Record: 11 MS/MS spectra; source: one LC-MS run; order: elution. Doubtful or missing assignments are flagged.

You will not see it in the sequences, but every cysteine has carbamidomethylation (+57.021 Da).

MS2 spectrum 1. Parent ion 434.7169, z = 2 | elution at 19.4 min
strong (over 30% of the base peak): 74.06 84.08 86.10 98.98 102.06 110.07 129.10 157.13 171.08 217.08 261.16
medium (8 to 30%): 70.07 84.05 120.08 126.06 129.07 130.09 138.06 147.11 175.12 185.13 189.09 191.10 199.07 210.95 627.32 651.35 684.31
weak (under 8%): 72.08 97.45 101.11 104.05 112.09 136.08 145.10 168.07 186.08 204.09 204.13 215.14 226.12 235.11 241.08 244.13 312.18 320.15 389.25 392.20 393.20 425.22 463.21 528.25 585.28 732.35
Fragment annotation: -
Leading candidate: unknown

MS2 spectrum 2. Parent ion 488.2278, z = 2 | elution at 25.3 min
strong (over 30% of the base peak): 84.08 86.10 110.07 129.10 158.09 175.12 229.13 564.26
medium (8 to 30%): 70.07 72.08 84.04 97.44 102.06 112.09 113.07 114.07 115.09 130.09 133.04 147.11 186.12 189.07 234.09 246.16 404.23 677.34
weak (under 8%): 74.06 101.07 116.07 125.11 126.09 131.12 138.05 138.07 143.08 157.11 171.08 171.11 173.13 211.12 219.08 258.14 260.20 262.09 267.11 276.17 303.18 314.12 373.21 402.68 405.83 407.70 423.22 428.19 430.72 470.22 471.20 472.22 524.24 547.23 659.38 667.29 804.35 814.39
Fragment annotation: -
Leading candidate: no peptide assigned

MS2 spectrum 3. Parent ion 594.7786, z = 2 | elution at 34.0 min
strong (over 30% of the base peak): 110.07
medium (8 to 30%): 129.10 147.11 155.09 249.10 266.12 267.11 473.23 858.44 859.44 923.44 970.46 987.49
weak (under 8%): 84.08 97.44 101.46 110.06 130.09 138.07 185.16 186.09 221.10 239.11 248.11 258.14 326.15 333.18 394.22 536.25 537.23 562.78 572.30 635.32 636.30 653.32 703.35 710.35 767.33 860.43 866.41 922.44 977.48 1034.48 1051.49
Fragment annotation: -
Leading candidate: unassigned

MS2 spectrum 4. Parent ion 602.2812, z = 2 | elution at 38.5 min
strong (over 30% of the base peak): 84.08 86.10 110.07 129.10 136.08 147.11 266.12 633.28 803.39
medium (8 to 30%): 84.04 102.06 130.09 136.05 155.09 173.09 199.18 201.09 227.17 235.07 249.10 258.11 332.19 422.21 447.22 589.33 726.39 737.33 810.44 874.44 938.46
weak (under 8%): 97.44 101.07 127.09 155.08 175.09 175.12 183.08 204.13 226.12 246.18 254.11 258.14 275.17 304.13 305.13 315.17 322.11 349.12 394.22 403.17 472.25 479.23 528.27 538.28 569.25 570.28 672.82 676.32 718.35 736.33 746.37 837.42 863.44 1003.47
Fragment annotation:
ion	m/z
y1 +K	147.11
y2 +G	204.13
y3 +A	275.17
y4 +G	332.19
y5 +D	447.22
y7 +GE	633.28
y8 +L	746.37
y9 +G	803.39
y11 +AE	1003.47
b2 +EA	201.09
y1-18	129.10
y1-17	130.09
y3-17	258.14
y4-17	315.17
b2-18	183.08
b3-18	254.11
a1	102.06
a2	173.09
int AEG	258.11
imm(E-18)	84.04
imm(K-17)	84.08
imm(L/I)	86.10
Leading candidate: EAAEGLGEDGAGK - probable
Elemental formula: C48H78N14O22
Order not shown by the fragments: E1-A2, A3-E4, G7-E8

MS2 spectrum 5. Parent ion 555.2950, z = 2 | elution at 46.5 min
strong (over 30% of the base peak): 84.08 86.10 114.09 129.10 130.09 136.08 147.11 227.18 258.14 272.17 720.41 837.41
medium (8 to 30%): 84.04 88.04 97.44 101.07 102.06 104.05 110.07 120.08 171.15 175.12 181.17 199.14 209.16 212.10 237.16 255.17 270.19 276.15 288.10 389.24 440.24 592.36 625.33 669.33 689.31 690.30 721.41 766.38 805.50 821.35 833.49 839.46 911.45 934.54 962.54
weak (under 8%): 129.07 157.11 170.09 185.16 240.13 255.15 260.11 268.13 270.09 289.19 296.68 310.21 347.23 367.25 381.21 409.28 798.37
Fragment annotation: -
Leading candidate: none found

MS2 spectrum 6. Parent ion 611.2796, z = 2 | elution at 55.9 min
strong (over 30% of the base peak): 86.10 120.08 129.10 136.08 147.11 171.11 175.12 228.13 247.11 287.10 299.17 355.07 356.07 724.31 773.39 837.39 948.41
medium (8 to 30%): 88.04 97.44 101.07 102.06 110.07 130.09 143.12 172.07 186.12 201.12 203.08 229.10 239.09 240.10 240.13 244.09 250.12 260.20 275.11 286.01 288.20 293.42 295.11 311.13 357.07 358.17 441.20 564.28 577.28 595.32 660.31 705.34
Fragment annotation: -
Leading candidate: unidentified

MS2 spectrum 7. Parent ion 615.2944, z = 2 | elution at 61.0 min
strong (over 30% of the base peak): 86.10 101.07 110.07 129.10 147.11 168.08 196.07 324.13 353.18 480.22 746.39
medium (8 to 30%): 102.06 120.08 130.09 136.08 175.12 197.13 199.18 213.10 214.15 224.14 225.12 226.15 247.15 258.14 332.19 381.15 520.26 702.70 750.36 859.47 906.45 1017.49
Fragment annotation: -
Leading candidate: no confident match

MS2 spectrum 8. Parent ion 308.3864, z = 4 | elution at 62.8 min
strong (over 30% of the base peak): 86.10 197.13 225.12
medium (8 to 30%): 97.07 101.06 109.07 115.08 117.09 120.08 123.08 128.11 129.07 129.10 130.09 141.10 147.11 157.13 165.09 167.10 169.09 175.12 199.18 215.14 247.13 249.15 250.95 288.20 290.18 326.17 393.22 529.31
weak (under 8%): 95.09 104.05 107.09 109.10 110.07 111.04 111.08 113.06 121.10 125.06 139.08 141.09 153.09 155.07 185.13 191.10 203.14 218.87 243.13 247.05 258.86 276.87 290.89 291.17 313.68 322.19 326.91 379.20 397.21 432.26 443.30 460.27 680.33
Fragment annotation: -
Leading candidate: no peptide assigned

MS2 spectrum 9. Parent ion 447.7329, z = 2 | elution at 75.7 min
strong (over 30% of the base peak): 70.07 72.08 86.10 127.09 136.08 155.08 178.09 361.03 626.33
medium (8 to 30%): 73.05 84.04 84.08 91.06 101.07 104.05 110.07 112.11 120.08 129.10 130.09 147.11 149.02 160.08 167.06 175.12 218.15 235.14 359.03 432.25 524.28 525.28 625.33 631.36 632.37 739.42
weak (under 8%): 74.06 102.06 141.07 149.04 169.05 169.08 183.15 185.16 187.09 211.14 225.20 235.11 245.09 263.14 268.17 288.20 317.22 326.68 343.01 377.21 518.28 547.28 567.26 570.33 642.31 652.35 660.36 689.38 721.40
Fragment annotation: -
Leading candidate: no peptide assigned

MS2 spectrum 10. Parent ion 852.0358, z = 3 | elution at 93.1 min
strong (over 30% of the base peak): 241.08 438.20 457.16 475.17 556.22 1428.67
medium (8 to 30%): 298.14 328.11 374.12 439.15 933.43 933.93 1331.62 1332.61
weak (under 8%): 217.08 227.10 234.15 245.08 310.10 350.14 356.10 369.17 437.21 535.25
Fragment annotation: -
Leading candidate: no reliable match

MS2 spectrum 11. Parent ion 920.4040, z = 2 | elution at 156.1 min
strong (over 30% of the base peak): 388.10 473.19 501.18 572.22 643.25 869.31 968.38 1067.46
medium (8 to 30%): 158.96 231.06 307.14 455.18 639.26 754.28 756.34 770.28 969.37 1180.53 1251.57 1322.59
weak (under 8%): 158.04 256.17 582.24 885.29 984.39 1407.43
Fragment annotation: -
Leading candidate: no reliable match

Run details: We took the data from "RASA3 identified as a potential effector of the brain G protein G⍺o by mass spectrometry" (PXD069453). Species: Mus musculus. Conditions of this sample: material: whole brain lysate immunoprecipitate; treatment: control IgG IP; extract: gel plug in-gel tryptic digest. Digested with trypsin. Instrument of acquisition: Q Exactive Plus.